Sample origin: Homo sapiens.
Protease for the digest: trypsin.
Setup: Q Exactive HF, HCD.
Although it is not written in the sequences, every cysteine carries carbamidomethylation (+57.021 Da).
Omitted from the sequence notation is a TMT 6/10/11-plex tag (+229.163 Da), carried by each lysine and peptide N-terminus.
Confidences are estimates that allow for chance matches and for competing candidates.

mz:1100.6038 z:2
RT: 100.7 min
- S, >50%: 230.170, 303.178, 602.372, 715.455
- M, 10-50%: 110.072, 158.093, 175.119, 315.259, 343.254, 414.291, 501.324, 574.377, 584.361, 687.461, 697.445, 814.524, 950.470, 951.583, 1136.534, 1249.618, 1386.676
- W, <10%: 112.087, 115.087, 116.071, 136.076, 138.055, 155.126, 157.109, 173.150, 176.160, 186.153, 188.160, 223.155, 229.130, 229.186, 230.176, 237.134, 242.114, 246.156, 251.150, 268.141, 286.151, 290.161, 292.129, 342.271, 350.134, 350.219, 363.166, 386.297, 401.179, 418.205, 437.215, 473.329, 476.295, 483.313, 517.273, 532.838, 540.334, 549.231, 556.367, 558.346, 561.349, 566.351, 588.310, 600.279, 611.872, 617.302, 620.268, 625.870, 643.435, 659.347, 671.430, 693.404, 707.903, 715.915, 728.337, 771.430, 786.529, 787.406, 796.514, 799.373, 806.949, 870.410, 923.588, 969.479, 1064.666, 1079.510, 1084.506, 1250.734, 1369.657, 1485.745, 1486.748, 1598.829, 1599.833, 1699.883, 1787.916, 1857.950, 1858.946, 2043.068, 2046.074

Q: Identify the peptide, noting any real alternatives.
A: LASTLVHLGEYQAAVDGAR (prob. 0.99)

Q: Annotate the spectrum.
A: y1+ (175.119), y2+ (246.156), y3+ (303.178), y4+ (418.205), y5+ (517.273), y6+ (588.310), y7+ (659.347), y8+ (787.406), y9+ (950.470), y10+ (1079.510), y11+ (1136.534), y12+ (1249.618), y13+ (1386.676), y14+ (1485.745), y15+ (1598.829), y16+ (1699.883), y18+ (1857.950), b1+ (343.254), b2+ (414.291), b3+ (501.324), b4+ (602.372), b5+ (715.455), b6+ (814.524), b7+ (951.583), b8+ (1064.666), b9++ (561.349), b10+ (1250.734), b10++ (625.870), b12++ (771.430), b13++ (806.949), y1-H2O+ (157.109), y1-NH3+ (158.093), y2-NH3+ (229.130), y3-NH3+ (286.151), y4-NH3+ (401.179), y13-NH3+ (1369.657), b3-H2O+ (483.313), b4-H2O+ (584.361), b5-H2O+ (697.445), b6-H2O+ (796.514), a1+ (315.259), a2+ (386.297), a3+ (473.329), a4+ (574.377), a5+ (687.461), a6+ (786.529), a7+ (923.588), int(HL-CO) (223.155), int(VH) (237.134), int(HL) (251.150), int(YQ) (292.129), int(GEY) (350.134), int(LVH) (350.219), int(YQA) (363.166), int(HLGE) (437.215), imm H (110.072), imm R-NH3 (112.087), imm Y (136.076), intact tag (230.170), y14+ M+1 (1486.748), y15+ M+1 (1599.833), y18+ M+1 (1858.946)

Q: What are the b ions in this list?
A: b1, b2, b3, b4, b5, b6, b7, b8, b9, b10, b12 and b13.

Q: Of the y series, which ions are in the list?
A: y1, y2, y3, y4, y5, y6, y7, y8, y9, y10, y11, y12, y13, y14, y15, y16 and y18.